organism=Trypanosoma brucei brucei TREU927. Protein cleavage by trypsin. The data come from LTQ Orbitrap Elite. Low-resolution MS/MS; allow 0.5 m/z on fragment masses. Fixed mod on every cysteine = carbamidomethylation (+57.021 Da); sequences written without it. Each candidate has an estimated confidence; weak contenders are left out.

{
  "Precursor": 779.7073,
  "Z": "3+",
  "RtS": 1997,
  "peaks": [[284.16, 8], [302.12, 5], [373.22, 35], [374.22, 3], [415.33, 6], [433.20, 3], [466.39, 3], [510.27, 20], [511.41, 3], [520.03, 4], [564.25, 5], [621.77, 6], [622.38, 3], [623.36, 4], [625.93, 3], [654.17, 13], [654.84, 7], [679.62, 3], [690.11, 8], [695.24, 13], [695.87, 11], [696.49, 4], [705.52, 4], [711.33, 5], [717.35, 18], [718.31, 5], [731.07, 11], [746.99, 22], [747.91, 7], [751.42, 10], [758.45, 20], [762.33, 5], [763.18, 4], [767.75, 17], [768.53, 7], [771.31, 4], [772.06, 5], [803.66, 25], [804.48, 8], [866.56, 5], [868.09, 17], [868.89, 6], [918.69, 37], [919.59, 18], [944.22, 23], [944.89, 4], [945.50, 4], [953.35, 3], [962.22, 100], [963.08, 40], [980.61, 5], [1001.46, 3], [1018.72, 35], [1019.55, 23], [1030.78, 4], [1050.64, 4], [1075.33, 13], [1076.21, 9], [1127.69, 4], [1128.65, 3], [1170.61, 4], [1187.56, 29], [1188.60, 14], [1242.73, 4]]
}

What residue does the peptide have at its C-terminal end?
R (arginine).

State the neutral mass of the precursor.
2336.100 Da, obtained as 3 × (m/z − 1.00728).

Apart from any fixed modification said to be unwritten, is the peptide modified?
No, none.

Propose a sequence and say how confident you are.
1) STILSTELNAGPDYEHYDRR: 99%

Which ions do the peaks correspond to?
284.16: b3-H2O | 302.12: b3 | 415.33: b4 | 625.93: y9++ | 654.17: y10++ | 690.11: y11++ | 717.35: y18+++ | 746.99: y12++ | 803.66: y13++ | 868.09: y14++ | 918.69: y15++ | 962.22: y16++ | 1018.72: y17++ | 1075.33: y18++

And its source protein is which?
Uncharacterized protein (Tb09.211.0950, Q38E61), residues 151 to 170.

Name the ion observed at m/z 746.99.
m/z 746.99 is labelled y12++, which refers to the last 12 residues (NAGPDYEHYDRR), charge 2+.

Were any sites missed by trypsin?
1 left uncut: after R19.